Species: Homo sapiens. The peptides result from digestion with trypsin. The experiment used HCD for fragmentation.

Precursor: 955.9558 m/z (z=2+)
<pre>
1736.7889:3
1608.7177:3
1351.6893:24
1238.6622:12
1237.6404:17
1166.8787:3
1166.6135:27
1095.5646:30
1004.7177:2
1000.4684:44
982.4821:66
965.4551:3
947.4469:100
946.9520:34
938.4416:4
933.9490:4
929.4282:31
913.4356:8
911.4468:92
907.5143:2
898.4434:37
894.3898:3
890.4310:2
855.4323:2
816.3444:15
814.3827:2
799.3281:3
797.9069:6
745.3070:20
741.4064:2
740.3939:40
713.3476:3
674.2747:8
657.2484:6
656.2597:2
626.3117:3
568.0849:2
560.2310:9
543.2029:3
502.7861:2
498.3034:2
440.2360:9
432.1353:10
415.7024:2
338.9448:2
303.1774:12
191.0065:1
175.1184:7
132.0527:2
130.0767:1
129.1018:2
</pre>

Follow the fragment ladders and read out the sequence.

Precursor record: m/z 955.9558 | charge 2+ | neutral mass 1909.897 Da.

Here is the y series, read from the C-terminus and starting from water plus a proton (19.018):
y1 175.1184: +156.1006 = R
y2 303.1774: +128.0590 = Q
y3 440.2360: +137.0586 = H
y4 626.3117: +186.0757 = W
y5 713.3476: +87.0359 = S
y7 911.4468: +198.0992 = a gap, perhaps P + T
y8 982.4821: +71.0353 = A
y9 1095.5646: +113.0825 = L/I
y10 1166.6135: +71.0489 = A
y11 1237.6404: +71.0269 = A
y12 1351.6893: +114.0489 = N
The gap from the last y ion to the whole peptide (MH+) is 559.22, which corresponds to a gap of unknown composition

b ladder, starting at 1.007 for a proton, read from the N-terminus:
b ion 432.1353: +431.1280 = a gap of unknown composition
b ion 560.2310: +128.0957 = K
b ion 674.2747: +114.0437 = N
b ion 745.3070: +71.0323 = A
b ion 816.3444: +71.0374 = A
b ion 929.4282: +113.0838 = L/I
b ion 1000.4684: +71.0402 = A
b ion 1736.7889: +736.3205 = a gap of unknown composition
How far from the last b ion to MH+ minus water? 156.10 = R

That gives [431.1280]KNAALA[198.0992]SWHQR; these steps do not settle the rest. I and L are not distinguished.

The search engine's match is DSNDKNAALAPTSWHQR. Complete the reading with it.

431.1280 = DSND (calculated 431.129)
198.0992 = PT (calculated 198.100)
Whole peptide: calculated 1909.903 Da, measured 1909.897.

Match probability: 99%
Peak labels: 175.1184 y1 | 303.1774 y2 | 432.1353 b4 | 440.2360 y3 | 543.2029 b5-NH3 | 560.2310 b5 | 626.3117 y4 | 656.2597 b6-H2O | 657.2484 b6-NH3 | 674.2747 b6 | 713.3476 y5 | 740.3939 y13(2+) | 745.3070 b7 | 797.9069 y14(2+) | 799.3281 b8-NH3 | 816.3444 b8 | 898.4434 y16(2+) | 911.4468 y7 | 929.4282 b9 | 946.9520 precursor-H2O(2+) | 947.4469 precursor-NH3(2+) | 965.4551 y8-NH3 | 982.4821 y8 | 1000.4684 b10 | 1095.5646 y9 | 1166.6135 y10 | 1237.6404 y11 | 1351.6893 y12 | 1736.7889 b16